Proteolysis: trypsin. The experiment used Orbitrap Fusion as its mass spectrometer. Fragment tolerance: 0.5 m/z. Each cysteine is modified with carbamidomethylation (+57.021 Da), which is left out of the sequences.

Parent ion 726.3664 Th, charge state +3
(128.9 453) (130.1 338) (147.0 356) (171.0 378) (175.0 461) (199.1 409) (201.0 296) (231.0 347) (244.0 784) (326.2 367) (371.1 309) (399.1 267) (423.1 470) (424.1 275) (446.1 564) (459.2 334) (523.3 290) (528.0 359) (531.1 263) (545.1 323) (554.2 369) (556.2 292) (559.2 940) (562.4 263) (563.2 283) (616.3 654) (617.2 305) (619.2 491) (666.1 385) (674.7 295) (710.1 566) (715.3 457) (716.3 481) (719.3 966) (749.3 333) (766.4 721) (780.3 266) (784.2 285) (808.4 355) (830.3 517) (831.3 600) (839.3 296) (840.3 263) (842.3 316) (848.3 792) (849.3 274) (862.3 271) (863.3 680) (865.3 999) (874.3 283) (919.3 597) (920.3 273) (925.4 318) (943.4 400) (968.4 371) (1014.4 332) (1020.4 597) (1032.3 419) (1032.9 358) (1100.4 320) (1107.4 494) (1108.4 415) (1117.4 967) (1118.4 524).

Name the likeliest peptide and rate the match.
  LGNTFGNWGLPTAECISAIR [99%]

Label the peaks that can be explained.
171.0 [b2], 175.0 [y1], 446.1 [y4], 531.1 [b10 2+], 559.2 [y5], 616.3 [y11 2+], 719.3 [y6], 848.3 [y7], 849.3 [y7 M+1], 862.3 [a8], 919.3 [y8], 920.3 [y8 M+1], 1020.4 [y9], 1032.3 [y19 2+], 1117.4 [y10], 1118.4 [y10 M+1]